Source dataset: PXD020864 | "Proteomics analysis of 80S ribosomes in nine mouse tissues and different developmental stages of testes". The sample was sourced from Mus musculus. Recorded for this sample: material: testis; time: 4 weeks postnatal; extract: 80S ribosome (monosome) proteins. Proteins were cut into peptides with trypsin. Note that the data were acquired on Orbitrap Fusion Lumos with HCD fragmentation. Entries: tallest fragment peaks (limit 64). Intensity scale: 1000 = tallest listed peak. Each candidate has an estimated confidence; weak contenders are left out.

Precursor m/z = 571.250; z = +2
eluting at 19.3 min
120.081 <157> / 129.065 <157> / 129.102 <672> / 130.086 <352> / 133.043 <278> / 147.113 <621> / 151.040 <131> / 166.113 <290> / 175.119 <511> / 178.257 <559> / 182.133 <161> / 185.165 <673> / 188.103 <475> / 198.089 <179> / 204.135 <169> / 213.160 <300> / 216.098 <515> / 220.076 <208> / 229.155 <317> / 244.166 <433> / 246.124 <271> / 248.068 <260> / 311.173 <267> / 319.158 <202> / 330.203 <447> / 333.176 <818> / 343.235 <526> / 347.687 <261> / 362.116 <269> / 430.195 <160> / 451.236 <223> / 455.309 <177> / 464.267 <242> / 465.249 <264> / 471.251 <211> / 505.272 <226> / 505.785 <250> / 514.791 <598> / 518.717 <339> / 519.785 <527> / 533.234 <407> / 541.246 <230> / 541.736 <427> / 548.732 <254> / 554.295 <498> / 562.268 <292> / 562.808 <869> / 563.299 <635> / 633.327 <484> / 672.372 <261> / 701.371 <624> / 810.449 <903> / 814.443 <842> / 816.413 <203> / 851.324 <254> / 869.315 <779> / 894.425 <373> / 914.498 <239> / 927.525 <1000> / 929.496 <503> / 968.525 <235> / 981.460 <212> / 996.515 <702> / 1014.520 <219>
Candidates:
- C(+57.02)SNFSVQDGK, probability 90%
Elemental formula: C46H72N14O18S
Organism: Mus musculus
Residues the ladder does not order: S5-Q7
Fragment assignments: y1 at 147.113 | y2 at 204.135 | y3 at 319.158 | y6 at 633.327 | y8 at 894.425 | y9 at 981.460 | b2 at 248.068 | b3 at 362.116 | y1-H2O at 129.102 | y1-NH3 at 130.086 | y4-NH3 at 430.195 | a1 at 133.043 | a2 at 220.076 | imm F at 120.081